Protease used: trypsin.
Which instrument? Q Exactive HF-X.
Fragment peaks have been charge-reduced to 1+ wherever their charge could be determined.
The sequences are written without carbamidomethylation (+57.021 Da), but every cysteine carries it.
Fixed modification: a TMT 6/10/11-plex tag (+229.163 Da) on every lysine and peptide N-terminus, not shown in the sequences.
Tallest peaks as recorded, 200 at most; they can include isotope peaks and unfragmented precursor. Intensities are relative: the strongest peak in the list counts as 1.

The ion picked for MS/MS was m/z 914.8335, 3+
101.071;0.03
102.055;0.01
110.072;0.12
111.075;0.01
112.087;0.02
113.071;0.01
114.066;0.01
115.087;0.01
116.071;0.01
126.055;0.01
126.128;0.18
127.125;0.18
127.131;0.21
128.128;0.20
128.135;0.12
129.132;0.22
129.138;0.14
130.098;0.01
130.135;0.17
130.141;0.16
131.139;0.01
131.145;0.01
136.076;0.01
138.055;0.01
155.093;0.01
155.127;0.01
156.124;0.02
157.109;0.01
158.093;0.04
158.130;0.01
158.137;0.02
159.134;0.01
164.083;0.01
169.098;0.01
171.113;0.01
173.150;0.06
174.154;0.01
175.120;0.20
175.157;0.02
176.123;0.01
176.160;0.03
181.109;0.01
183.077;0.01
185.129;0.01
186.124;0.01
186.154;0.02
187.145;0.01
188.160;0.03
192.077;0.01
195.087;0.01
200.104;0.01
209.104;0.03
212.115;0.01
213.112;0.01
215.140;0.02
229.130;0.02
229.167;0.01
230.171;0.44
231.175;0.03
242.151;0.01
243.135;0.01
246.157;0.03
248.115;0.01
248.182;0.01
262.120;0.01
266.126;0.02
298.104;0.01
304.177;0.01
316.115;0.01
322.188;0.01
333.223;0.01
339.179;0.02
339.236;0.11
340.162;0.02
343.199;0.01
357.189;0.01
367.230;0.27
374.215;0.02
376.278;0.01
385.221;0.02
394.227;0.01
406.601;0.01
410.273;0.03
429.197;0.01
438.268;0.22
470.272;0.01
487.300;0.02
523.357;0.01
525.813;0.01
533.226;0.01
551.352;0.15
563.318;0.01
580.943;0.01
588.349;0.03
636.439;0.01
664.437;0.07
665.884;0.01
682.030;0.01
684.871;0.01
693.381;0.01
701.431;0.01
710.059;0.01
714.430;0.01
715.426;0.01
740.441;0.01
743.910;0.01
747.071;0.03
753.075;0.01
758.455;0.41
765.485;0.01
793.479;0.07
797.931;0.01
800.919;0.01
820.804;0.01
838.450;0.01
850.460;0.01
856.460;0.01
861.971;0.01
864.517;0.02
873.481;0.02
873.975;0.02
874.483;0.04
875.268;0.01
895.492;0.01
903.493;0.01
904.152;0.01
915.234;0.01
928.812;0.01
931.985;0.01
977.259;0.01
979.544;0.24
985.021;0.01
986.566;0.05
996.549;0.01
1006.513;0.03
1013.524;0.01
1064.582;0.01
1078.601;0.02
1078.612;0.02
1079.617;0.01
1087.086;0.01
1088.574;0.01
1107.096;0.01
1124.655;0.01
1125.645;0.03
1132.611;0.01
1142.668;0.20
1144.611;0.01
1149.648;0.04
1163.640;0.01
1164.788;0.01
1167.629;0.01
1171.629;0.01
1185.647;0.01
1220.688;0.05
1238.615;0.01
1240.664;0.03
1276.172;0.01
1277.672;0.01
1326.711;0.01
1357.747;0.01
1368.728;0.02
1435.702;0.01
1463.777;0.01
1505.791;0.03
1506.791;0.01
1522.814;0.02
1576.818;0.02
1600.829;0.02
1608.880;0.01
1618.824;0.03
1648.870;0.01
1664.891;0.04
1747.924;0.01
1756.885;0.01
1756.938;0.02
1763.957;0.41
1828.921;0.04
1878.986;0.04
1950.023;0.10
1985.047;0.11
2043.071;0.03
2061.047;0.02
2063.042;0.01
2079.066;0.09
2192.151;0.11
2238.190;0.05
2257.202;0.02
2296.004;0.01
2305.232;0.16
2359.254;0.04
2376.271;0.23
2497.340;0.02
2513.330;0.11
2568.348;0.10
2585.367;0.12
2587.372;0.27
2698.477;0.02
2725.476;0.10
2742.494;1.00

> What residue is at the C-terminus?
R, arginine.

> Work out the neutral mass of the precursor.
Evaluating 3 × (m/z − 1.00728) gives 2741.479 Da.

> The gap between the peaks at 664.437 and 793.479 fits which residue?
Measured gap 129.042 versus residue mass 129.043: a match to glutamate (E).

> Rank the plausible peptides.
HALLEADVAAHQDRIDGITIQAR
Match confidence: secure, 99%
Could also be: none in contention

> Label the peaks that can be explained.
101.071 [Imm-Q]; 102.055 [Imm-E]; 110.072 [Imm-H]; 111.075 [Imm-H M+1]; 112.087 [Imm-R-NH3]; 126.128 [reporter]; 127.125 [reporter]; 127.131 [reporter]; 128.128 [reporter]; 128.135 [reporter]; 129.132 [reporter]; 129.138 [reporter]; 130.135 [reporter]; 130.141 [reporter]; 131.139 [reporter]; 131.145 [reporter]; 157.109 [y1-H2O]; 158.093 [y1-NH3]; 171.113 [int VA]; 175.120 [y1]; 176.123 [y1 M+1]; 181.109 [int AH-CO]; 185.129 [int AL]; 187.145 [int IT-CO]; 200.104 [int QA]; 209.104 [int AH]; 215.140 [int IT]; 229.130 [y2-NH3]; 230.171 [tag ion]; 231.175 [tag ion M+1]; 242.151 [int IQ]; 243.135 [int LE]; 246.157 [y2]; 266.126 [int HQ]; 298.104 [int EAD-H2O]; 316.115 [int EAD]; 339.236 [a1]; 343.199 [int TIQ]; 357.189 [y3-NH3]; 367.230 [b1]; 374.215 [y3]; 385.221 [int DRI]; 410.273 [a2]; 429.197 [int LEAD]; 438.268 [b2]; 470.272 [y4-NH3]; 487.300 [y4]; 523.357 [a3]; 551.352 [b3]; 563.318 [y10-NH3++]; 588.349 [y5]; 636.439 [a4]; 664.437 [b4]; 684.871 [y12-NH3++]; 693.381 [y12++]; 701.431 [y6]; 740.441 [y7-H2O]; 758.455 [y7]; 765.485 [a5]; 793.479 [b5]; 800.919 [b13++]; 856.460 [y8-NH3]; 864.517 [b6]; 873.481 [y8]; 979.544 [b7]; 986.566 [y9]; 1078.612 [b8]; 1079.617 [b8 M+1]; 1124.655 [y10-H2O]; 1125.645 [y10-NH3]; 1142.668 [y10]; 1144.611 [y21-NH3++]; 1149.648 [b9]; 1220.688 [b10]; 1240.664 [y11-NH3]; 1276.172 [b22-NH3++]; 1357.747 [b11]; 1368.728 [y12-NH3]; 1505.791 [y13-NH3]; 1506.791 [y13-NH3 M+1]; 1522.814 [y13]; 1576.818 [y14-NH3]; 1600.829 [b13]; 1664.891 [y15]; 1756.938 [b14]; 1763.957 [y16]; 1878.986 [y17]; 1950.023 [y18]; 1985.047 [b16]; 2061.047 [y19-H2O]; 2079.066 [y19]; 2192.151 [y20]; 2238.190 [b19-H2O]; 2305.232 [y21]; 2359.254 [y22-NH3]; 2376.271 [y22]; 2497.340 [b21]; 2742.494 [p]

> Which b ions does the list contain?
b1, b2, b3, b4, b5, b6, b7, b8, b9, b10, b11, b13, b14, b16 and b21.